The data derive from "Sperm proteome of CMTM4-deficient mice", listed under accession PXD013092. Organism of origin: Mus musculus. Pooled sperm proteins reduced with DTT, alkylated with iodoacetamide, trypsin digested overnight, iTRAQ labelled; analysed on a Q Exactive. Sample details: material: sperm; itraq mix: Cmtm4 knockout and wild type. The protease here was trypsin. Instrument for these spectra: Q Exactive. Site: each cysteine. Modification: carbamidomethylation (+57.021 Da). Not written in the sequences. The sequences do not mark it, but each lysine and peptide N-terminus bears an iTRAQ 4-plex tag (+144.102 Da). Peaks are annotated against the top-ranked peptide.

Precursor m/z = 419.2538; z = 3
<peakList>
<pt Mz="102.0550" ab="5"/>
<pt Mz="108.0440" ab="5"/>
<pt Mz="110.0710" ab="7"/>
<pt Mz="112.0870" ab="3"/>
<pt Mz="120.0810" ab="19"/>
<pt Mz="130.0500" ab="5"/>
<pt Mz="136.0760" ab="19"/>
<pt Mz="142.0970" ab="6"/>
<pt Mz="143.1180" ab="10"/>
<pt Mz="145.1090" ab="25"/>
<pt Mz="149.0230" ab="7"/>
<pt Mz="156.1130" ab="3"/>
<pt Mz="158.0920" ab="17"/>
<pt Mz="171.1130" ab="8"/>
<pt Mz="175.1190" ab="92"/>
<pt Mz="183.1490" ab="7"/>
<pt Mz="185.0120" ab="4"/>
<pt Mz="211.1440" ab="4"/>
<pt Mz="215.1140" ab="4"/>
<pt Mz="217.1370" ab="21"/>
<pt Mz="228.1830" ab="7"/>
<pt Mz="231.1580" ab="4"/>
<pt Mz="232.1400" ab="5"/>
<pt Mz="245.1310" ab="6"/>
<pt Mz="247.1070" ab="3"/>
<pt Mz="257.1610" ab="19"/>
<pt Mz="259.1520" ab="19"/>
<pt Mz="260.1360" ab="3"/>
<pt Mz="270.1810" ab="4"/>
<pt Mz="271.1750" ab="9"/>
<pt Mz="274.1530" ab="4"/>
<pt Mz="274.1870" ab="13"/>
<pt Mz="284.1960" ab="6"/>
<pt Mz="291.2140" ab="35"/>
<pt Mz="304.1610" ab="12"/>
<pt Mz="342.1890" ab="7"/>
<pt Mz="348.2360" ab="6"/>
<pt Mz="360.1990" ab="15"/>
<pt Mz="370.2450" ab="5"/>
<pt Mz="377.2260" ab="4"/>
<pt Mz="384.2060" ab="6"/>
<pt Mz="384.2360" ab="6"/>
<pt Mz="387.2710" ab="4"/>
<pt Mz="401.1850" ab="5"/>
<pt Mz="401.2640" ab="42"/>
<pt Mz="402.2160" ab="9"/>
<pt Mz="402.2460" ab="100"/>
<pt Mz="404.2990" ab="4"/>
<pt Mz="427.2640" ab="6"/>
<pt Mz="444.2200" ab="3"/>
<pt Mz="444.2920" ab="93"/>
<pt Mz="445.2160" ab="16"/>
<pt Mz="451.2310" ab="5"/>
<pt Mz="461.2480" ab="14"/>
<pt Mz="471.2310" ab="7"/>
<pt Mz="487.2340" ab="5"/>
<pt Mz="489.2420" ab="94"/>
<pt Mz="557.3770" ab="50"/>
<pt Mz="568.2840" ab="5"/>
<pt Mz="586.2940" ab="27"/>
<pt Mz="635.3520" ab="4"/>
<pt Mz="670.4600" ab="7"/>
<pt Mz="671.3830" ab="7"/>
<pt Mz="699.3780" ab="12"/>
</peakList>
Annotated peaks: 175.12: y1, 274.19: y2, 387.27: y3, 444.29: y4, 557.38: y5, 670.46: y6, 259.15: b1, 360.20: b2, 489.24: b3, 586.29: b4, 699.38: b5, 158.09: y1-17, 257.16: y2-17, 370.25: y3-17, 427.26: y4-17, 342.19: b2-18, 471.23: b3-18, 568.28: b4-18, 231.16: a1, 461.25: a3, 671.38: a5, 143.12: int IG-28, 171.11: int IG, 183.15: int PL-28, 211.14: int PL, 270.18: int GLV, 284.20: int LIG, 102.06: E immonium, 112.09: R-17 immonium, 145.11: whole tag
Best match: NTEPLIGLVR
Assignment confidence: high
Formula: C53[13C]3H98N15[15N]O16 | Explained intensity: 60% | Bonds covered: 9 of 9 | Source protein: EF-hand domain-containing family member B (Efhb, Q8CDU5) | Protein positions: 227-236 | Taxon: Mus musculus | Neutral mass: 1254.740 Da | Stretches of unproven order: none